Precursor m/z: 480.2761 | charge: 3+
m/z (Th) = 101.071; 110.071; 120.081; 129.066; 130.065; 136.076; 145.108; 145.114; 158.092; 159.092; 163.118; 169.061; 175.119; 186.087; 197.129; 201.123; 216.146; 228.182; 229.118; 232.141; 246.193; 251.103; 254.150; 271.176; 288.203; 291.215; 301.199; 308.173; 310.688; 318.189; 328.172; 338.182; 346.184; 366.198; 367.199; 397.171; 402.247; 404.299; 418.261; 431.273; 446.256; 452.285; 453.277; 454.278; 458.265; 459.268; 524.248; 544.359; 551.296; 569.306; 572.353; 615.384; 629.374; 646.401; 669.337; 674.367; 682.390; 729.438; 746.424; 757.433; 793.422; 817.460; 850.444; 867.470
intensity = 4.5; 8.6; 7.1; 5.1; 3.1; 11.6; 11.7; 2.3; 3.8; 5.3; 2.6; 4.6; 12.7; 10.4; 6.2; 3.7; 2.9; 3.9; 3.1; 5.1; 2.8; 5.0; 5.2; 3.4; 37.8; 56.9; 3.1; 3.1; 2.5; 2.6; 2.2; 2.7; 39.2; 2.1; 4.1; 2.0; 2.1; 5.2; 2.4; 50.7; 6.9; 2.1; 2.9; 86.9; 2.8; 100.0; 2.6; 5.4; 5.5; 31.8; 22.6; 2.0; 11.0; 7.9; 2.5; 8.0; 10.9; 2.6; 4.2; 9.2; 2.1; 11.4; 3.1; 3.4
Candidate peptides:
1) (itraq4)-SNLIGQLDYK(itraq4)	0.99
PTMs: an iTRAQ 4-plex tag on the N-terminus and an iTRAQ 4-plex tag on K10
Theoretical neutral mass: 1437.8071 Da
Intensity explained: 71%
Bond coverage: 9 of 9
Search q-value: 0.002
Measured neutral mass: 1437.806 Da
Termini: one end was not made by the enzyme
Interpreted peaks: 101.071 [imm Q] | 136.076 [imm Y] | 145.108 [tag ion] | 158.092 [internal GQ-CO] | 186.087 [internal GQ] | 201.123 [internal LD-CO] | 229.118 [internal LD] | 232.141 [b1] | 291.215 [y1] | 318.189 [a2] | 328.172 [b2-H2O] | 346.184 [b2] | 431.273 [a3] | 454.278 [y2] | 459.268 [b3] | 544.359 [a4] | 551.296 [y3-H2O] | 569.306 [y3] | 572.353 [b4] | 629.374 [b5] | 682.390 [y4] | 729.438 [a6] | 757.433 [b6] | 793.422 [y5-NH3] | 850.444 [y6-NH3] | 867.470 [y6]

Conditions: The sample material stems from Mus musculus. Experimental condition: material: sperm; itraq mix: Cmtm4 knockout and wild type. enzyme=trypsin. The measurements were made on Q Exactive.